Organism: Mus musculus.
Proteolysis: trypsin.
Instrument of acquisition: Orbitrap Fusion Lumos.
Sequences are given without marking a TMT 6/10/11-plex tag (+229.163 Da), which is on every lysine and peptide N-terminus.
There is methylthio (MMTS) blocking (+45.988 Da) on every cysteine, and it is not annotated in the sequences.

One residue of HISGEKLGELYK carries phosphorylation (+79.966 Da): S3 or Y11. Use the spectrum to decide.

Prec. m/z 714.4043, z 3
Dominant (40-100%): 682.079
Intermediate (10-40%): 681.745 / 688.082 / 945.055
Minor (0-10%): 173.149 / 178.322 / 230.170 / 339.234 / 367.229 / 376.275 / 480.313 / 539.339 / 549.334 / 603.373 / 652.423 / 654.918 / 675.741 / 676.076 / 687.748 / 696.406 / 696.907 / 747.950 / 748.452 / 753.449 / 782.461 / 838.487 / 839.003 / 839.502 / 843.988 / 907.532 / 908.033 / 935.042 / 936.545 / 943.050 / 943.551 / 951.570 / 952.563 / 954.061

The modification is assigned to S3: HIS(+79.97)GEKLGELYK. Supporting ion data: y3 at 652.423, y9++ at 747.950 and y5 at 838.487. Fit: S3, not Y11.

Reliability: confident
What each peak is:
- cleaved tag, 230.17
- a1, 339.23
- b1, 367.23
- y1, 376.28
- b2, 480.31
- y2, 539.34
- b3-H3PO4, 549.33
- b7-H3PO4++, 603.37
- y3, 652.42
- y7++, 654.92
- precursor-H3PO4+++, 681.75
- b9-H3PO4++, 696.41
- b9-H3PO4++ isotope, 696.91
- y9++, 747.95
- y9++ isotope, 748.45
- y10-H3PO4++, 782.46
- y5, 838.49
- y11-H3PO4++, 839.00
- y6, 951.57